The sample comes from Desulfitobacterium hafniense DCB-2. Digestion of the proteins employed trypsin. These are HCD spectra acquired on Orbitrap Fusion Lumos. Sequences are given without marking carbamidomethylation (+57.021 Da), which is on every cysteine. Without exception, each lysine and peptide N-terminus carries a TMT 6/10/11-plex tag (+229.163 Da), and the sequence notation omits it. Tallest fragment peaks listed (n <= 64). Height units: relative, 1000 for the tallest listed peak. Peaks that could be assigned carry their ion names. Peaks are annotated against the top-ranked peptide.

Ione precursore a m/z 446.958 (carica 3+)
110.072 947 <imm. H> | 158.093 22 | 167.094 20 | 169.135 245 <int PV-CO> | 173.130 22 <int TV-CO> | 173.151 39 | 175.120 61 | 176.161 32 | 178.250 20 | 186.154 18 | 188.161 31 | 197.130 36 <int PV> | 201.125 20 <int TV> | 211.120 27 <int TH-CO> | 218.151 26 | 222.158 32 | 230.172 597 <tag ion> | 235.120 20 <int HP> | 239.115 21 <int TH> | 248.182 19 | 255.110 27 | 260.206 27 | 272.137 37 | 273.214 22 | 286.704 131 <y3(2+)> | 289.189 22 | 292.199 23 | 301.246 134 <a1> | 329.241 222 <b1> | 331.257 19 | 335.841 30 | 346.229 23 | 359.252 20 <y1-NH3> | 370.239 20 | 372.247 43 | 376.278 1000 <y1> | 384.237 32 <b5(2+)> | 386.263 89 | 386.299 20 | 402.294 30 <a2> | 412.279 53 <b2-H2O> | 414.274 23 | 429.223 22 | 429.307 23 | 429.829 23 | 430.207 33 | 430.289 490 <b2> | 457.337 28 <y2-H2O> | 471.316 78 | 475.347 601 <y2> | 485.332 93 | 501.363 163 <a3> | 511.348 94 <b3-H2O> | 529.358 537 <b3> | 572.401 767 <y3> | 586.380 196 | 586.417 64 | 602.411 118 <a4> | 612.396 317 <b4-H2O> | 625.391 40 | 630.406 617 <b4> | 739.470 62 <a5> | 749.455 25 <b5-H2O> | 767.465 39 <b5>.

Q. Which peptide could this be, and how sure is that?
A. VTVTHPVK, very strong

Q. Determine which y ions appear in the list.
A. y1, y2 and y3.

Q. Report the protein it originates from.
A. YcfA family protein (Dhaf_1451, B8FNX9), residues 39 to 46.